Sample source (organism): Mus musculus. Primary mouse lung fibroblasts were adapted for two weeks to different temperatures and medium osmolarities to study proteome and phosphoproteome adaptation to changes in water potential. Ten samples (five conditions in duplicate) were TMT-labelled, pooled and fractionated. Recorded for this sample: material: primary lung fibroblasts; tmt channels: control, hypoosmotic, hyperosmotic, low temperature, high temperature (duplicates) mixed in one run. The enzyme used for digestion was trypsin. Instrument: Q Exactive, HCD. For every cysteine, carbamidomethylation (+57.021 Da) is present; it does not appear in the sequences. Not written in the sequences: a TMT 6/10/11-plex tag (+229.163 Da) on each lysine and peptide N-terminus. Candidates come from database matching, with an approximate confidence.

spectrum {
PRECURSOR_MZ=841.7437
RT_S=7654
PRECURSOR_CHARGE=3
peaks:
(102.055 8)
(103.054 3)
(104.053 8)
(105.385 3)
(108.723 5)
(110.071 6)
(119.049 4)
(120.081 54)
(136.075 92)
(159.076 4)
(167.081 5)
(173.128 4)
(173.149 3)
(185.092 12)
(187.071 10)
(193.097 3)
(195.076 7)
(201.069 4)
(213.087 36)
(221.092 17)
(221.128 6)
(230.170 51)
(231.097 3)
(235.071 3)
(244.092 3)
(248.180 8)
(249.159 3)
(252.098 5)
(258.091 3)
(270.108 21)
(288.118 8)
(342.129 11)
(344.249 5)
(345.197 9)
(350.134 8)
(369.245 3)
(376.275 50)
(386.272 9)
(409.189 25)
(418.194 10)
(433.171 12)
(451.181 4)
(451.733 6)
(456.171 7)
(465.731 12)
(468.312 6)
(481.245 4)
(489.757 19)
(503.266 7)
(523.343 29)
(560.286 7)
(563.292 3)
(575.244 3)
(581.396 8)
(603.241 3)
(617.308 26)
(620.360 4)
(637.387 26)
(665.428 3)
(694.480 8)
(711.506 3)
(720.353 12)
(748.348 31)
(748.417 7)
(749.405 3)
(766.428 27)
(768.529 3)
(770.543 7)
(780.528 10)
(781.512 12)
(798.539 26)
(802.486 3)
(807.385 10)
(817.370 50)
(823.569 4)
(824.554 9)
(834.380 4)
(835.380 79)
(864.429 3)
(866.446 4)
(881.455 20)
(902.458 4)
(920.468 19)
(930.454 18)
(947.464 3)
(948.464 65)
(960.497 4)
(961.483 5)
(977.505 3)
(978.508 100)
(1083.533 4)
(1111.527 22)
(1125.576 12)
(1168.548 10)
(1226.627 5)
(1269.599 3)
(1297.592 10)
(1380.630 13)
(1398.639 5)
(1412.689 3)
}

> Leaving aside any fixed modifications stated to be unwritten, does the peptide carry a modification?
No modification to report.

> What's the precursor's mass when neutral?
Evaluating 3 × (m/z − 1.00728) gives 2522.209 Da.

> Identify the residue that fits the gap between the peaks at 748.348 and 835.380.
The observed gap, 87.032, agrees with the residue mass of serine (S), 87.032.

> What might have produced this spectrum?
DGTGGMSIYGETFPDENFK
Estimated confidence: 0.99

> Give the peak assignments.
imm E at 102.055; imm M at 104.053; imm F at 120.081; imm Y at 136.075; int GT at 159.076; int PD-CO at 185.092; int GE at 187.071; int YG-CO at 193.097; int PD at 213.087; int YG at 221.092; intact tag at 230.170; int ET at 231.097; int EN at 244.092; int GET-H2O at 270.108; int GET at 288.118; int PDE at 342.129; b1 at 345.197; int YGE at 350.134; y1 at 376.275; int YGET at 451.181; int PDEN at 456.171; y6-NH3++ at 481.245; y6++ at 489.757; b3 at 503.266; y2 at 523.343; b4 at 560.286; y7++ at 563.292; int PDENF at 603.241; b5 at 617.308; y3-NH3 at 620.360; y3 at 637.387; a6 at 720.353; b6 at 748.348; y4-H2O at 748.417; y4-NH3 at 749.405; y4 at 766.428; a7 at 807.385; b7-H2O at 817.370; b7 at 835.380; y5-NH3 at 864.429; y5 at 881.455; a8 at 920.468; b8-H2O at 930.454; b8 at 948.464; y6-H2O at 960.497; y6-NH3 at 961.483; y6 at 978.508; a9 at 1083.533; b9 at 1111.527; y7 at 1125.576; b10 at 1168.548; y8 at 1226.627; a11 at 1269.599; b11 at 1297.592; b12-H2O at 1380.630; b12 at 1398.639; y10 at 1412.689

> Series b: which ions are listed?
b1, b3, b4, b5, b6, b7, b8, b9, b10, b11 and b12.

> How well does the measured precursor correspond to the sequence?
theoretical_mz=841.7420; error=+2.0 ppm.

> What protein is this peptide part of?
Peptidyl-prolyl cis-trans isomerase C (Ppic, P30412), residues 105 to 123.